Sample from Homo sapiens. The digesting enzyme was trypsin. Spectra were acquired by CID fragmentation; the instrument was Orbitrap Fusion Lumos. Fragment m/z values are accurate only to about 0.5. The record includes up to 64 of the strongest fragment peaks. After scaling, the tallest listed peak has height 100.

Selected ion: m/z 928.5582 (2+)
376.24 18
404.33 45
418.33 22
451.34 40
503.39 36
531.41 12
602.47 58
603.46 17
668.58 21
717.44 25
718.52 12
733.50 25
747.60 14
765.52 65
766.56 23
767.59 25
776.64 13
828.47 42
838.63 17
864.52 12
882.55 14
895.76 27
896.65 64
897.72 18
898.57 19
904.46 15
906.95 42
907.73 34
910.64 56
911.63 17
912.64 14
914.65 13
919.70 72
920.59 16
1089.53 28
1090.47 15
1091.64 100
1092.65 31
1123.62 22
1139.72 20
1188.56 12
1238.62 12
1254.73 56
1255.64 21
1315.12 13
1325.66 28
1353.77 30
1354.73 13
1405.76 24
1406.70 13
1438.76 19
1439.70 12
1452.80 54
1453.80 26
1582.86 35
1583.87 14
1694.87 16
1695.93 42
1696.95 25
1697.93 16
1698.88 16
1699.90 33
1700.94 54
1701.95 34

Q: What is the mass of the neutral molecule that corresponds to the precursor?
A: 1855.102 Da = 2 × (m/z − 1.00728).

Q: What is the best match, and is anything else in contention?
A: [+304.2071]-VVVYPSNQTLK[+304.2071] (0.99)

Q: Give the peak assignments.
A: 376.24 a1+, 404.33 b1+, 451.34 y1+, 503.39 b2+, 602.47 b3+, 603.46 b3+ isotope, 668.58 y9-H2O++, 747.60 b4-H2O+, 765.52 b4+, 766.56 b4+ isotope, 919.70 parent-H2O++, 1091.64 y7+, 1092.65 y7+ isotope, 1254.73 y8+, 1255.64 y8+ isotope, 1353.77 y9+, 1354.73 y9+ isotope, 1405.76 b10+, 1406.70 b10+ isotope, 1452.80 y10+, 1453.80 y10+ isotope

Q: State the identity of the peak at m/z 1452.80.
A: The peak at m/z 1452.80 is assigned to y10+, which represents the last 10 residues (VVYPSNQTLK), charge 1+.

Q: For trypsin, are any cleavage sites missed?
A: Zero missed sites.

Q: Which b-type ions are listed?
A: b1, b2, b3, b4 and b10.

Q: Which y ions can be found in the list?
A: y1, y7, y8, y9 and y10.